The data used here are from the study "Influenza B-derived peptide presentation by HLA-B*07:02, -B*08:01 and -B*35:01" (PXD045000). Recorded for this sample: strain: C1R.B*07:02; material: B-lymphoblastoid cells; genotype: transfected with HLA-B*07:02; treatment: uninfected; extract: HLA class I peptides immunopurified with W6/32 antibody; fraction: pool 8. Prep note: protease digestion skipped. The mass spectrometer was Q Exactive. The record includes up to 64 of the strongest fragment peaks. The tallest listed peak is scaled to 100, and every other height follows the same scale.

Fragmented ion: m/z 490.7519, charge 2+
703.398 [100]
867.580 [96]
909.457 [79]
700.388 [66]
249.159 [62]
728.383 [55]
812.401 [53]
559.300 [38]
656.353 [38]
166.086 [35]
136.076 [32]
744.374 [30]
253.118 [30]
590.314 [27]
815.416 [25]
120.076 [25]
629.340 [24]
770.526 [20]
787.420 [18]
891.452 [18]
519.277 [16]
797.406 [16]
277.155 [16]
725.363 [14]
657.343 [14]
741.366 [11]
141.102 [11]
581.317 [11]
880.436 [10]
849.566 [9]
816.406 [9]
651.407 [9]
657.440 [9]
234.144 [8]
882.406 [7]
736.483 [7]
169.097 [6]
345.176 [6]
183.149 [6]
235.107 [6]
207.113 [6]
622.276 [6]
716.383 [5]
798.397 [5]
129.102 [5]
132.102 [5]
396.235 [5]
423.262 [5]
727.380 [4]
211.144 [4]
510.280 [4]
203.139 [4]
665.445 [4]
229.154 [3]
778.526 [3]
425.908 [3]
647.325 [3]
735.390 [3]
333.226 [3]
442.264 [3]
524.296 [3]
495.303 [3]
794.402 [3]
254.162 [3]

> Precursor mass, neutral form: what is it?
With 1.00728 as the proton mass, (m/z − 1.00728) × 2 = 979.489 Da.

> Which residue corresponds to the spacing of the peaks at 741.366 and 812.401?
The residue matching the gap of 71.035 is alanine (A), residue mass 71.037.

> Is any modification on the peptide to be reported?
No, nothing to report.

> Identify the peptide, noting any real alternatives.
APARQGFSF
Confidence in the match: 99%

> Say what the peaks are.
a2 141.102
y1 166.086
b2 169.097
y2-H2O 235.107
y2 253.118
b4 396.235
PARQG internal 510.280
b5 524.296
b6 581.317
PARQGF internal 657.343
a7 700.388
b7 728.383
y6 741.366
a8 787.420
b8-H2O 797.406
y7 812.401
b8 815.416
y8-H2O 891.452
y8 909.457

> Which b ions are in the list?
b2, b4, b5, b6, b7 and b8.

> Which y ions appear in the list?
y1, y2, y6, y7 and y8.

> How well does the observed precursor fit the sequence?
The calculated m/z comes out at 490.7511, for an error of +1.7 ppm.